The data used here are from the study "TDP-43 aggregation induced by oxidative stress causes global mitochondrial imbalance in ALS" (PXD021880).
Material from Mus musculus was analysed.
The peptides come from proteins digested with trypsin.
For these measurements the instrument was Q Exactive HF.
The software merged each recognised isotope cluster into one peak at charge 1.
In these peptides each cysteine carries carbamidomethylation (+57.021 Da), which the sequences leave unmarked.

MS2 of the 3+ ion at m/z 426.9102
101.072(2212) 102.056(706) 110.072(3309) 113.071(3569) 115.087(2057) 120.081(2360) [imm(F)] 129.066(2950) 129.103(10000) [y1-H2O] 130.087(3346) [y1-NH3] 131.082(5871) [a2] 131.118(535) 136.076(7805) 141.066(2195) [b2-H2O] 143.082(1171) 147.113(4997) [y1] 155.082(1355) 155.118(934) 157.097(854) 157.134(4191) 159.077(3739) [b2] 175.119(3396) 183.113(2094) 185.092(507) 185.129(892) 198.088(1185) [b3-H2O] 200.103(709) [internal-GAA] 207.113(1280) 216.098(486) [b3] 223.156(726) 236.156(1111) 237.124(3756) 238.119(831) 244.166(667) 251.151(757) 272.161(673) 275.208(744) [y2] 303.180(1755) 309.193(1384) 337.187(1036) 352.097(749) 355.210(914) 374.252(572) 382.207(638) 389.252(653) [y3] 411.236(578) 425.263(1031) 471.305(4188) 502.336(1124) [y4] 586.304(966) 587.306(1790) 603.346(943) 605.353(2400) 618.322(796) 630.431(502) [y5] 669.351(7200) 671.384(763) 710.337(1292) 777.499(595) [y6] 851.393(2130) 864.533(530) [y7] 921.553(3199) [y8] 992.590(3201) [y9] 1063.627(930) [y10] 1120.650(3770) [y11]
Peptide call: GTGAAGSFKLNKK, 0.99
PTMs: none; Elemental formula: C56H95N17O17; Explained intensity: 39%; Bond coverage: 11 of 12; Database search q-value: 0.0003; Measured neutral mass: 1277.709 Da; Order taken from the database: G1-T2